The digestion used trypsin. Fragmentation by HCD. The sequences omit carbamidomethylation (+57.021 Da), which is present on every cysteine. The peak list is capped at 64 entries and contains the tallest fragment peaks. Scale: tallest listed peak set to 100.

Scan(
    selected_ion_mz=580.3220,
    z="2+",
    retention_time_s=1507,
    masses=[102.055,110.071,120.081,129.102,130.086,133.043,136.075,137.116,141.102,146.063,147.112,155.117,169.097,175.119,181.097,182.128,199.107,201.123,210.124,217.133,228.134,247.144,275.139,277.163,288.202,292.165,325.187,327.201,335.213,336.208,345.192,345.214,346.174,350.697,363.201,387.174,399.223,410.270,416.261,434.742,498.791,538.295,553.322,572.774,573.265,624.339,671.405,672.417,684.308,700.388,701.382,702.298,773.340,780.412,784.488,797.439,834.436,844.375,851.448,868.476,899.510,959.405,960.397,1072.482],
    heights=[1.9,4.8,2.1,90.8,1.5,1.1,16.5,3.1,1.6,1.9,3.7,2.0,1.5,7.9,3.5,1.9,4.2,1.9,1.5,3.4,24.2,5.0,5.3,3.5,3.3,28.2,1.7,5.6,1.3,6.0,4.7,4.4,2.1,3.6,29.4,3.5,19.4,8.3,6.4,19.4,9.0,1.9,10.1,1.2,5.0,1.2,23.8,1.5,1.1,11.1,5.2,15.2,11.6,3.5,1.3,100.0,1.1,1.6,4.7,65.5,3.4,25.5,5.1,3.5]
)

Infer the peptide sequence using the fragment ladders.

Precursor m/z 580.3220, charge 2+, neutral mass 1158.629 Da.

From a start of water plus a proton (19.018), the y ions read from the C-terminal end:
y1 175.119: +156.101 = R
y2 288.202: +113.083 = L/I
y3 416.261: +128.059 = Q
y4 553.322: +137.061 = H
y5 700.388: +147.066 = F
y6 797.439: +97.051 = P
y7 868.476: +71.037 = A
End of the y ladder to MH+: 291.16 = a mass that would fit K + Y

b-ion ladder, read starting at the N-terminus, from a single proton (1.007):
b2 292.165: +291.158 = a mass that would fit K + Y
b3 363.201: +71.036 = A

Sequence with mass gaps: (291.158 Da)APFHQLR. Each L may be isoleucine.

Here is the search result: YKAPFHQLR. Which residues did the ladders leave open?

YK accounts for the 291.158 gap (calc. 291.158).
The peptide's calculated mass is 1158.630 Da.

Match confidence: confident
Ion assignments:
- y1, 175.119
- y2, 288.202
- y3, 416.261
- y4, 553.322
- y4^2, 277.163
- y5, 700.388
- y5^2, 350.697
- y6, 797.439
- y6^2, 399.223
- y7, 868.476
- y7^2, 434.742
- y8^2, 498.791
- b2, 292.165
- b3, 363.201
- y6-NH3, 780.412
- y7-NH3, 851.448
- b2-NH3, 275.139
- b3-H2O, 345.192
- b3-NH3, 346.174
- int(AP-CO), 141.102
- int(AP), 169.097
- imm. H, 110.071
- imm. F, 120.081
- imm. Y, 136.075